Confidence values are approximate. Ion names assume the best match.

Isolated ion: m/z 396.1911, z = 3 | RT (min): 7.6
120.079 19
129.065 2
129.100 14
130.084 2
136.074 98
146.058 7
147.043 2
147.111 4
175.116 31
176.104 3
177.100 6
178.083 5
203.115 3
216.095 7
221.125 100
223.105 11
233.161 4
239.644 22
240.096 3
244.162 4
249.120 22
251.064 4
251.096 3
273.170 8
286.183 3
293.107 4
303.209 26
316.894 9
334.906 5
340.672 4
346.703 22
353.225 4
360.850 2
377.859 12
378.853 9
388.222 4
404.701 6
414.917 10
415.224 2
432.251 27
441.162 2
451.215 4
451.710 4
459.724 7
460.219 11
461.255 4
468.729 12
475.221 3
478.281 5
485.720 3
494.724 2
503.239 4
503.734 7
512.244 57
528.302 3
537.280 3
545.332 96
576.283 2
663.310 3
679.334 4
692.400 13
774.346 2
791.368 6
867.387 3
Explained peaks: [(175.116, "y1 +R"), (478.281, "y3 +FR"), (239.644, "y3²⁺"), (340.672, "y5²⁺ +SD"), (404.701, "y6²⁺ +Q"), (468.729, "y7²⁺ +Q"), (512.244, "y8²⁺ +S"), (251.096, "b2 +YS"), (461.255, "y3-NH3"), (576.283, "y4-NH3"), (663.310, "y5-NH3"), (791.368, "y6-NH3"), (459.724, "y7-H2O²⁺"), (460.219, "y7-NH3²⁺"), (503.239, "y8-H2O²⁺"), (503.734, "y8-NH3²⁺"), (223.105, "a2"), (120.079, "Imm-F"), (136.074, "Imm-Y")]
Putative peptide: YSQQSDFRR (confidence 99%)
Formula: C50H75N17O17
Mass error: -1.0 ppm
Explained intensity: 40%
Neutral mass: 1185.551 Da

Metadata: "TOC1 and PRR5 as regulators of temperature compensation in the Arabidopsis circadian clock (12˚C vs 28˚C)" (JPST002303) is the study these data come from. The sample comes from Arabidopsis thaliana. The study asks how the Arabidopsis circadian clock keeps a period near 24 h across ambient temperatures, focusing on the clock proteins TOC1 and PRR5 and their temperature-dependent degradation by the E3 ligase LKP2. These proteomics runs compare plants at 12 °C and 28 °C. The peptides result from digestion with trypsin. Tandem mass spectra were obtained on Orbitrap Exploris 480 by means of HCD fragmentation.